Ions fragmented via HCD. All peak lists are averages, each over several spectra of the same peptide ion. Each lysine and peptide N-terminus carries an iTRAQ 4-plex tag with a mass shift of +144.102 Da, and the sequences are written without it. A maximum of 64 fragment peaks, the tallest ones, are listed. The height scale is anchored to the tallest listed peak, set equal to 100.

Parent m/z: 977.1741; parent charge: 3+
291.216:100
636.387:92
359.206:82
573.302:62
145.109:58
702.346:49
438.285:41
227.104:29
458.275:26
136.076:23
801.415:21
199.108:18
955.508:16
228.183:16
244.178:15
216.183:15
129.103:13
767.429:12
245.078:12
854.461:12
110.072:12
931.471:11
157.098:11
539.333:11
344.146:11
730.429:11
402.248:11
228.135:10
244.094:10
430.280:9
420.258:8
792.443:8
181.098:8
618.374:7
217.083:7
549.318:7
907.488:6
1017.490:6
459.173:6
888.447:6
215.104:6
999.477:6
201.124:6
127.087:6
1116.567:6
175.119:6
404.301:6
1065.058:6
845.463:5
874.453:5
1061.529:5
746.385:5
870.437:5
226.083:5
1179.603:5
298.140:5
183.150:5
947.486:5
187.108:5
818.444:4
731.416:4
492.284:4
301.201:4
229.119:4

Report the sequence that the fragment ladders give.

The neutral mass calculated from the precursor m/z 977.1741 and charge 3+ is 2928.500 Da.

y ions, from the C-terminus, starting at water plus a proton (19.018):
y1 291.216: +272.198 = K(+144.10)
y2 438.285: +147.069 = F
y3 539.333: +101.048 = T
y4 636.387: +97.054 = P
y5 767.429: +131.042 = M
y6 854.461: +87.032 = S
y7 955.508: +101.047 = T
Subtracting the last y ion from MH+: 1974.00 = a gap of unknown composition

Here is the b series, read from the N-terminus and starting from a proton (1.007):
b1 244.178: +243.171 = V with the terminal +144.10
b2 359.206: +115.028 = D
b3 458.275: +99.069 = V
b4 573.302: +115.027 = D
b5 702.346: +129.044 = E
b6 801.415: +99.069 = V
b7 888.447: +87.032 = S
b8 1017.490: +129.043 = E
b9 1116.567: +99.077 = V

b 1116.567 plus y 955.508 differs from the neutral mass plus two protons by 858.44 = a gap of unknown composition

Combined: VDVDEVSEV{858.44}TSMPTFK. These steps give only the mass of each gap.

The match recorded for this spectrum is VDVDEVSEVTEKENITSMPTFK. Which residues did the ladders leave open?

Gap 858.44 -> TEK[iTRAQ4plex]ENI (858.457)
Whole peptide: calculated 2928.500 Da, measured 2928.500.

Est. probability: 99%
Fragment ions: 145.109 (intact tag), 181.098 (internal-PT-H2O), 187.108 (internal-VS), 199.108 (internal-PT), 201.124 (internal-VT), 215.104 (internal-DV), 216.183 (a1), 217.083 (internal-SE), 226.083 (internal-EN-H2O), 228.135 (internal-NI), 229.119 (internal-EV), 244.094 (internal-EN), 244.178 (b1), 245.078 (internal-DE), 291.216 (y1), 344.146 (internal-VDE), 359.206 (b2), 402.248 (internal-EK), 430.280 (a3), 438.285 (y2), 458.275 (b3), 459.173 (internal-DVDE), 539.333 (y3), 573.302 (b4), 618.374 (y4-H2O), 636.387 (y4), 702.346 (b5), 767.429 (y5), 792.443 (y11^2+), 801.415 (b6), 854.461 (y6), 870.437 (b7-H2O), 874.453 (b13^2+), 888.447 (b7), 907.488 (y13^2+), 931.471 (b14^2+), 955.508 (y7), 999.477 (b8-H2O), 1017.490 (b8), 1065.058 (y16^2+), 1116.567 (b9)